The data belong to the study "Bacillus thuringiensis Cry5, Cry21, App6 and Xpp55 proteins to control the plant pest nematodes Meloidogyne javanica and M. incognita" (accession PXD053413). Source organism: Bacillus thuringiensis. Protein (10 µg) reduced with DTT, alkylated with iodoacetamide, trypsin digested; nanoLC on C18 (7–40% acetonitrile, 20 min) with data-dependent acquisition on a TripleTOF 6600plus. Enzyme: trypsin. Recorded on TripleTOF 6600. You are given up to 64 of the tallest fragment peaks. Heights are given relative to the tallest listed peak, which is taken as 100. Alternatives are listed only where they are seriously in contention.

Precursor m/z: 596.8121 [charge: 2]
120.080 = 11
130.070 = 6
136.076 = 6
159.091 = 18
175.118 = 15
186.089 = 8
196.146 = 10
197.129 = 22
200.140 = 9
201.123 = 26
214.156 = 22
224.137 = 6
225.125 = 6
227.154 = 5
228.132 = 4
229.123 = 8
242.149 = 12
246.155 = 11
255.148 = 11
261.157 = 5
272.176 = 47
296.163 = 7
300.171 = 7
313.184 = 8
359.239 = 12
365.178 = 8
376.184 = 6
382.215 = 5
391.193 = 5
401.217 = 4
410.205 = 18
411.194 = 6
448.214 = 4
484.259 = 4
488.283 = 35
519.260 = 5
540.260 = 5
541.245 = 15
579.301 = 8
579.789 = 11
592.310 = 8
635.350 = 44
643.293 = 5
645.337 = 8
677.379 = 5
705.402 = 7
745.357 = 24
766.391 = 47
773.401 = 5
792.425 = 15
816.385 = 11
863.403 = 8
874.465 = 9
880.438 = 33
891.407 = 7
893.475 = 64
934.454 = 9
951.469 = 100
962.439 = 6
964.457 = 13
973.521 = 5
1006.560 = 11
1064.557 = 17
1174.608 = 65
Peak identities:
| m/z | ion |
|---|---|
| 120.080 | immonium F |
| 175.118 | y1 |
| 186.089 | internal AN |
| 214.156 | a2 |
| 224.137 | b2-18 |
| 225.125 | b2-17 |
| 242.149 | b2 |
| 246.155 | y2 |
| 296.163 | b3-17 |
| 313.184 | b3 |
| 359.239 | y3 |
| 410.205 | b4-17 |
| 488.283 | y4 |
| 540.260 | b5-18 |
| 541.245 | b5-17 |
| 635.350 | y5 |
| 766.391 | y6 |
| 863.403 | y7-17 |
| 880.438 | y7 |
| 934.454 | y8-17 |
| 951.469 | y8 |
| 1064.557 | y9 |
Leading candidate: QLANMFELAR
Estimated confidence: 0.99
Modified residues: none; Elemental formula: C52H85N15O15S; Calculated mass: 1191.6070 Da; Mass error: +2.2 ppm; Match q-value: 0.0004; Precursor neutral mass: 1191.610 Da; Residues the ladder does not order: none